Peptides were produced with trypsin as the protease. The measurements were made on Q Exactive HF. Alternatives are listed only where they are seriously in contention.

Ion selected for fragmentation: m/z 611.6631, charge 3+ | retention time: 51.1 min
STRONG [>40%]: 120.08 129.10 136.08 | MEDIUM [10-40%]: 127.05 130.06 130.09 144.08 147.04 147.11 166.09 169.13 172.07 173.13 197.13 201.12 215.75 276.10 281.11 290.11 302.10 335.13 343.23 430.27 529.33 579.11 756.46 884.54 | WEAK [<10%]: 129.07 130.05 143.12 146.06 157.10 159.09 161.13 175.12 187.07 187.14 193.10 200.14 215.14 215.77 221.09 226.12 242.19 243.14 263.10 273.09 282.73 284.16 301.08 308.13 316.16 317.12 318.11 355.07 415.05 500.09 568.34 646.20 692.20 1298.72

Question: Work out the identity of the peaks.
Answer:
  147.11 y1
  343.23 y3
  430.27 y4
  529.33 y5
  756.46 y7
  1298.72 y12
  172.07 b2
  335.13 b3
  129.10 y1-H2O
  130.09 y1-NH3
  317.12 b3-H2O
  318.11 b3-NH3
  144.08 a2
  284.16 int(VSP)
  290.11 int(GYS-H2O)
  302.10 int(DGE)
  308.13 int(GYS)
  136.08 imm Y

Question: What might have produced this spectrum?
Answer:
#1 NGYSLDGELKNLVSPVK, 99%

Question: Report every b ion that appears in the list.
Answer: b2 and b3.

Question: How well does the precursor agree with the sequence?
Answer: Calc. m/z 611.6633, error -0.3 ppm.